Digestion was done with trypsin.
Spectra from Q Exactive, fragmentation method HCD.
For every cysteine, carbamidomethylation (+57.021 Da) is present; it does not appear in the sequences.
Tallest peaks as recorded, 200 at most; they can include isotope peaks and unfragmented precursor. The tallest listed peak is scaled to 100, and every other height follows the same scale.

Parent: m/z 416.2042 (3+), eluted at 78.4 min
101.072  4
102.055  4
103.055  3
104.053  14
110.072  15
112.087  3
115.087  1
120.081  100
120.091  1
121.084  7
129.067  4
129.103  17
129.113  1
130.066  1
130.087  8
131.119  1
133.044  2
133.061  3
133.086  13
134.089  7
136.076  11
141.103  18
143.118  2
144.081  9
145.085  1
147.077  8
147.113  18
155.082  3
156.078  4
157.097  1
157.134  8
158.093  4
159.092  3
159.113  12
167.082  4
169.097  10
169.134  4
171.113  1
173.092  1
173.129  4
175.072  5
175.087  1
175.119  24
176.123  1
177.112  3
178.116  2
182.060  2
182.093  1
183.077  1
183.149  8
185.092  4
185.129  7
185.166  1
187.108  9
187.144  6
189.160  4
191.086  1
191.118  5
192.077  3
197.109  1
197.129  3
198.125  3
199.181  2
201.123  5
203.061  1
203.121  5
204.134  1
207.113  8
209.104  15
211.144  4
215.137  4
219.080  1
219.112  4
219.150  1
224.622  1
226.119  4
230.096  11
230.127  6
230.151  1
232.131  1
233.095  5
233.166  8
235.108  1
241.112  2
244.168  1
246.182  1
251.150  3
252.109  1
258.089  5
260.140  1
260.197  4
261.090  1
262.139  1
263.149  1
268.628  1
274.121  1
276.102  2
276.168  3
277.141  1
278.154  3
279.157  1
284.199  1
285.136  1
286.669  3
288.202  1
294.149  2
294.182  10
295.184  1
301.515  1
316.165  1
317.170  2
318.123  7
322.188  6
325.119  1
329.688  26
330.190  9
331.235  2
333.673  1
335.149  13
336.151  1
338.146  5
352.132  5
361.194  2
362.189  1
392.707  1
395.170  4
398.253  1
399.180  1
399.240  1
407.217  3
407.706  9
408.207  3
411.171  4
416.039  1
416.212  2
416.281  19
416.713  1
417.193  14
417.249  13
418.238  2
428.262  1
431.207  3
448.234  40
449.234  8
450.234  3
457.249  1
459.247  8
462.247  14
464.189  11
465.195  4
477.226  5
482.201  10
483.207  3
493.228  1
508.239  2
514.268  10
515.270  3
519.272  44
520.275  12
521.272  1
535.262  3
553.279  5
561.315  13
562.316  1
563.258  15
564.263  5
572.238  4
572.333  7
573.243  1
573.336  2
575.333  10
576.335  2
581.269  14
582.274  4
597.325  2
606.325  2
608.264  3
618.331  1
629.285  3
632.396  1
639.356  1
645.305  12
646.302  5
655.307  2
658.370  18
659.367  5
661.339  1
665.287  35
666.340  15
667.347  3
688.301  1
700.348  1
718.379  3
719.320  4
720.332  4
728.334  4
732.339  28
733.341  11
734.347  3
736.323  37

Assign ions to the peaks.
175.119 -> y(1) +R, 335.149 -> y(2) +C, 448.234 -> y(3) +L, 224.622 -> y(3)^2, 519.272 -> y(4) +A, 260.140 -> y(4)^2, 666.340 -> y(5) +F, 333.673 -> y(5)^2, 209.104 -> b(2) +AH, 338.146 -> b(3) +E, 395.170 -> b(4) +G, 482.201 -> b(5) +S, 581.269 -> b(6) +V, 728.334 -> b(7) +F, 158.093 -> y(1)-17, 318.123 -> y(2)-17, 431.207 -> y(3)-17, 464.189 -> b(5)-18, 563.258 -> b(6)-18, 102.055 -> immonium E, 110.072 -> immonium H, 112.087 -> immonium R-17, 120.081 -> immonium F, 129.113 -> immonium R, 133.044 -> immonium C(cam), 121.084 -> immonium F M+1, 176.123 -> y(1) M+1, 336.151 -> y(2) M+1, 449.234 -> y(3) M+1, 450.234 -> y(3) M+2, 465.195 -> b(5)-18 M+1, 483.207 -> b(5) M+1, 520.275 -> y(4) M+1, 564.263 -> b(6)-18 M+1, 582.274 -> b(6) M+1, 667.347 -> y(5) M+1

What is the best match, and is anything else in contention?
AHEGSVFALCR [confident, 99%]

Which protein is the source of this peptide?
EMAP like 3 (EML3, A0A8V0X3A0, Gallus gallus), residues 588 to 598.

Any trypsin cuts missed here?
Count: 0.

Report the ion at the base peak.
m/z 120.081, ion immonium F, the immonium ion of phenylalanine.

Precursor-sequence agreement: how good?
The m/z should be 416.2048 in theory, so the error is -1.3 ppm.